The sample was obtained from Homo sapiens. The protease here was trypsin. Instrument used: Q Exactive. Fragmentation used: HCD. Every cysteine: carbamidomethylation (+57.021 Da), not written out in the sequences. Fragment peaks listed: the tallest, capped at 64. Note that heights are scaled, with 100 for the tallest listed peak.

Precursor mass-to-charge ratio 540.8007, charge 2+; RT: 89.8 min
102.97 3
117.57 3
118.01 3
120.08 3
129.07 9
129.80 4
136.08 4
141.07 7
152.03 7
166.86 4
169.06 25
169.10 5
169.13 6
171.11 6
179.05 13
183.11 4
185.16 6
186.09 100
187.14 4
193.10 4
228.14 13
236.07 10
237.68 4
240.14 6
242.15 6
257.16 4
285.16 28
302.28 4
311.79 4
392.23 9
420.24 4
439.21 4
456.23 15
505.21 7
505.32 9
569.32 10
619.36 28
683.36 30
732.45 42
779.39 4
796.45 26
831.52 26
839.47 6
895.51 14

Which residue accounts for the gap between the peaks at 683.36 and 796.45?
The gap is 113.09, which matches leucine or isoleucine (L/I), residue mass 113.08.

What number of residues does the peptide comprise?
The peptide has 9 residues.

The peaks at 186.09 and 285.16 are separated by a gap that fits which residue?
The residue mass of valine (V) is 99.07, which matches the gap of 99.07.

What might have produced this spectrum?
{"GQVLNIQM[+15.9949]R[+6.0201]": "very strong"}

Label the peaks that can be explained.
456.23 (y3 +QM[+15.9949]R[+6.0201]), 569.32 (y4 +I), 683.36 (y5 +N), 796.45 (y6 +L), 895.51 (y7 +V), 186.09 (b2 +GQ), 285.16 (b3 +V), 392.23 (y3-CH4SO), 439.21 (y3-NH3), 505.32 (y4-CH4SO), 619.36 (y5-CH4SO), 732.45 (y6-CH4SO), 831.52 (y7-CH4SO), 169.06 (b2-NH3), 257.16 (a3), 228.14 (internal QV), 242.15 (internal IQ)

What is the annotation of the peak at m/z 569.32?
The signal at m/z 569.32 is annotated y4: the last 4 residues (IQMR), charge 1+.